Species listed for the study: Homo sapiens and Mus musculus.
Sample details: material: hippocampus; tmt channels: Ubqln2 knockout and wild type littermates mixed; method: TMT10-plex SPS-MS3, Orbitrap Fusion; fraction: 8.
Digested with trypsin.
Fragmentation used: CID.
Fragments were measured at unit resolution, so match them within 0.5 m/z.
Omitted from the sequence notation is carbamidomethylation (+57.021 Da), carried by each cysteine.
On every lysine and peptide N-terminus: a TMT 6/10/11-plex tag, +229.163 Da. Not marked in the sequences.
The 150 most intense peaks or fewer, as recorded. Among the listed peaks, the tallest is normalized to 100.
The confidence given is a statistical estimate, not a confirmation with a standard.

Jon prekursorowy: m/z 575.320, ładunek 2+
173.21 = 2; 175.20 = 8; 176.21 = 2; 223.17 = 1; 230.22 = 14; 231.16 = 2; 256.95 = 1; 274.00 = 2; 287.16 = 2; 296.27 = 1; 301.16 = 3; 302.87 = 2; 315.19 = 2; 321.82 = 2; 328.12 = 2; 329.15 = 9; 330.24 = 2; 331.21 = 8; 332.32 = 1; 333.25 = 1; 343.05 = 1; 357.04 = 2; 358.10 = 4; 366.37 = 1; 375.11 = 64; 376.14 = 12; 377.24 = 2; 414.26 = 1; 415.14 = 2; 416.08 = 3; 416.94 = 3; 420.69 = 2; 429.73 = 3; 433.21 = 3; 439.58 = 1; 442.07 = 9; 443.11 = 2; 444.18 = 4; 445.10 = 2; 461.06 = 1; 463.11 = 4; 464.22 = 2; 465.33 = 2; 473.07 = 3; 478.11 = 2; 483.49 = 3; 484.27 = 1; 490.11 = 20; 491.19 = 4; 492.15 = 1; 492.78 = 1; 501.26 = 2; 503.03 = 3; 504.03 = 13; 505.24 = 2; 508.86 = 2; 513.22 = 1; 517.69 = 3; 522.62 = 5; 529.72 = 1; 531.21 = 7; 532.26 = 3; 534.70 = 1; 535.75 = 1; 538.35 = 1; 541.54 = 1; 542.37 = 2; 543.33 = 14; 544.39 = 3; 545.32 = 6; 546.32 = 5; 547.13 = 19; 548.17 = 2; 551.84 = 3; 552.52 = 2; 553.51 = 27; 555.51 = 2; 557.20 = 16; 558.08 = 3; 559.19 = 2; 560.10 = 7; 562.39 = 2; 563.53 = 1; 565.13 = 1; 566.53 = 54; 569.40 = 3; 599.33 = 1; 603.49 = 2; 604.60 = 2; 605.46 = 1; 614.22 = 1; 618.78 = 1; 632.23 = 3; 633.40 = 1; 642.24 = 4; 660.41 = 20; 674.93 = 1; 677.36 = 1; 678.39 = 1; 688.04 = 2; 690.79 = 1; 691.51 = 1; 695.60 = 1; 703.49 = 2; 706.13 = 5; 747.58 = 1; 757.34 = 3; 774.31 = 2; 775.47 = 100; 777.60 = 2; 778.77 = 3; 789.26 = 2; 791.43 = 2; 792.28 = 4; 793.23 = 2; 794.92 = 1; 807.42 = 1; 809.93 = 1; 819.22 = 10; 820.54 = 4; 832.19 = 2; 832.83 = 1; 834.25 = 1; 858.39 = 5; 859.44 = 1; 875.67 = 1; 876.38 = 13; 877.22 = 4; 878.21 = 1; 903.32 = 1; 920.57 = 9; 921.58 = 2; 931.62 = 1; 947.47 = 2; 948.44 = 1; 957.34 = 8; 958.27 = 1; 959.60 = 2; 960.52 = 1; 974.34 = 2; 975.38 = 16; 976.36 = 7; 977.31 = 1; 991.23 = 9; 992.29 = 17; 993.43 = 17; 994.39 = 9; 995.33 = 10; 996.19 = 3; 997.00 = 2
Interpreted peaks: 175.20 = y1 +R | 375.11 = y3 +TV | 490.11 = y4 +D | 819.22 = y7 +LSE | 331.21 = b1 +T | 444.18 = b2 +L | 531.21 = b3 +S | 660.41 = b4 +E | 775.47 = b5 +D | 876.38 = b6 +T | 975.38 = b7 +V | 358.10 = y3-NH3 | 642.24 = b4-H2O | 757.34 = b5-H2O | 858.39 = b6-H2O | 957.34 = b7-H2O | 566.53 = prec-H2O++ | 376.14 = y3 iso1 | 445.10 = b2 iso1 | 491.19 = y4 iso1 | 532.26 = b3 iso1 | 859.44 = b6-H2O iso1 | 877.22 = b6 iso1 | 958.27 = b7-H2O iso1 | 976.36 = b7 iso1
Possible identities:
- TLSEDTVR, 99%
Monoisotopic mass: 1148.6240 Da
Cleavages seen: 7 of 7
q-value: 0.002
Species: Mus musculus
Order not shown by the fragments: none